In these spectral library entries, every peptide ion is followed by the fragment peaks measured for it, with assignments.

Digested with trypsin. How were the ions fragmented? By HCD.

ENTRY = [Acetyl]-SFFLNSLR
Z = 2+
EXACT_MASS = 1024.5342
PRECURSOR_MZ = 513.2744
   ProductMz    Rel. Int.   Annotation
       83.27          209
       83.27          240
       86.10          671      imm L/I
      110.73          161
      120.08         9341        imm F
      120.09          232
      133.09          205
      162.09          344
      175.12         1184           y1
      178.25          792
      209.66          195
      212.02          197
      233.16          814    int FL-CO
      240.20          389
      259.08          298
      259.11         4202       b2-H2O
      261.16          237       int FL
      267.15         1826    int FF-CO
      277.12         1447           b2
      288.20          332           y2
      295.14         1025       int FF
      309.16          500
      353.28          211
      358.21          228       y3-NH3
      375.23          943           y3
      384.22          214
      396.19          462           a3
      400.23          183
      424.18         1357           b3
      472.25          648       y4-NH3
      489.22          159
      489.28         6240           y4
      585.33          869       y5-NH3
      602.36        10000           y5
      644.37          324
      732.40          376       y6-NH3
      749.27          263
      749.43         6626           y6
      755.45          175
      896.50          529           y7
ID confidence: 0.99

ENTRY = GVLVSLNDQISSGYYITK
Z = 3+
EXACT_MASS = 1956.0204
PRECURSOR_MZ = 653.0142
   ProductMz    Rel. Int.   Annotation
      129.10         2086           a2
      136.07         1238        imm Y
      157.10         1467           b2
      173.13          662
      185.16         1555
      199.18          811
      201.12         4739
      213.16         1556
      225.16         1085
      229.12         6060
      244.09         1017
      248.16         1738           y2
      256.13         1776
      270.18         5273           b3
      280.16         1066
      282.18          656
      283.17          655
      296.20         1580
      298.17          727
      312.16          838
      327.13          703
      328.19         6514
      357.18         1146
      358.14         1172      int NDQ
      361.24         1030           y3
      369.24         1026
      379.23          963
      411.23         1061
      430.19         1057     int SLND
      440.21         1229      int YYI
      441.26         1043
      466.26         1570
      471.20          795
      523.21          801
      524.30         2157           y4
      537.30          737
      539.29         1096
      540.25         1509
      541.22          831
      542.31          809
      558.24         1445
      559.26          671
      596.31         1180
      625.33          874
      626.31          646
      634.36          707
      635.33          796
      636.32          802
      644.33          779
      671.33          854
      687.36          660
      723.41         1186
      724.40          706
      741.41         2876
      744.39         2759           y6
      810.42          710
      831.42         3662           y7
      838.46          630
      909.47          743
      918.45        10000           y8
      926.49         1016           b9
     1031.54         2500           y9
     1078.50          643
     1191.59         1268
ID confidence: 0.99

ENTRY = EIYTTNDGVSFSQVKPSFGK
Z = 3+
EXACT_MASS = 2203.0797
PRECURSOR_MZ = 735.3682
   ProductMz    Rel. Int.   Annotation
      117.26          903
      120.08         2578        imm F
      129.10         3303       y1-H2O
      129.80         1346
      132.27         1008
      136.07        10000        imm Y
      147.11         1808           y1
      159.11         1164
      169.01         1166
      178.24         2844
      178.26         4651
      193.95         1220
      197.13         1891
      201.12         1864
      215.14         9707           a2
      226.12         1262  int GVS-H2O
      229.12         1354
      237.12         2046
      243.13         3391           b2
      244.13         2217      int GVS
      244.16         4487
      265.12         1539
      272.09         1387
      272.12         6572      int DGV
      348.19         1786
      385.22         2151
      403.23         1979
      535.29         8569           y5
      617.82         1437
      663.39         3235           y6
      686.30         1725
      694.79         1663
      717.36         1702
      720.31         2177
      791.39         1453
      798.90         2957       y15^2+
      800.39         1948
      818.47         1973
      849.43         3782       y16^2+
      849.93         5786   y16^2+ 13C
      899.95         3928       y17^2+
      900.45         4854   y17^2+ 13C
      919.50         1733
      972.46         1965
      973.49         1965
      977.53         2401           y9
      981.49         2998       y18^2+
      981.97         3596
      993.41         2303
     1002.45         2018
     1004.52         3345
     1006.54         2360
     1073.99         3340
     1124.60         2045          y10
     1141.62         2281
     1211.63         4712          y11
ID confidence: 0.99

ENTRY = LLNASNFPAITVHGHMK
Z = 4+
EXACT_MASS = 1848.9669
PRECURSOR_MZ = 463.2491
   ProductMz    Rel. Int.   Annotation
      110.07          733        imm H
      120.06          820
      120.08        10000        imm F
      125.14          441
      129.10         1099       y1-H2O
      130.09          529       y1-NH3
      136.07          903
      141.10         1593    int PA-CO
      141.55          464
      147.11         1604           y1
      157.13          565    int AI-CO
      158.09          981    int NA-CO
      169.10         4517       int PA
      175.12          778
      178.25          814
      185.13          687       int AI
      186.09          857       int NA
      199.18         2664           a2
      221.13         1025
      227.17          757           b2
      228.13         1004       int LN
      239.14          864
      261.16          922
      278.16         1013           y2
      282.18         1327      int PAI
      284.17          892
      341.22         1725           b3
      359.02         1458
      360.03         1858
      360.23          753
      364.20         1461       y10^3+
      364.53          753
      365.22         1207
      383.23         1122     int PAIT
      388.23          792
      405.21         1125        y7^2+
      407.22         1048
      412.26         1309           b4
      415.22          790           y3
      430.09         1923
      431.27         1450
      437.22          754
      472.23         2079           y4
      482.24          971
      495.25          898
      497.27         2174        y9^2+
      497.76         1086
      530.33         2163
      545.80         5923       y10^2+
      546.79         1191
      578.32          864
      596.32         1071       b6-NH3
      609.29         3794           y5
      613.33         1245           b6
      643.42         2234
      676.36          930       y12^2+
      708.36         1214           y6
      809.41         5410           y7
      810.40         1985
      922.48         2788           y8
      989.49         1044
      993.54         1818           y9
     1090.57         1301          y10
     1464.80          739
ID confidence: 0.99

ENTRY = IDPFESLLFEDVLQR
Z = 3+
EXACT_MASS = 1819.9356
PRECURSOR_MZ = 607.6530
   ProductMz    Rel. Int.   Annotation
      106.82         1565
      109.02         1599
      110.17         1512
      120.08         5804        imm F
      128.53         1994
      135.85         2006
      136.07         4664
      141.74         2578
      169.85         2164
      175.12         3091           y1
      178.25         4529
      178.26         7377
      201.12         4371           a2
      221.08         2499
      225.04         6481
      229.12         4394           b2
      233.14         2358
      239.09         7868
      297.62         2633
      374.17         4151      int PFE
      396.32         3328
      416.26         3900           y3
      436.23         3486
      515.33         5039           y4
      630.36        10000           y5
      689.31         3133           b6
      759.40         7169           y6
      790.40         5437
      802.40         3621           b7
      906.46         7704           y7
ID confidence: 0.99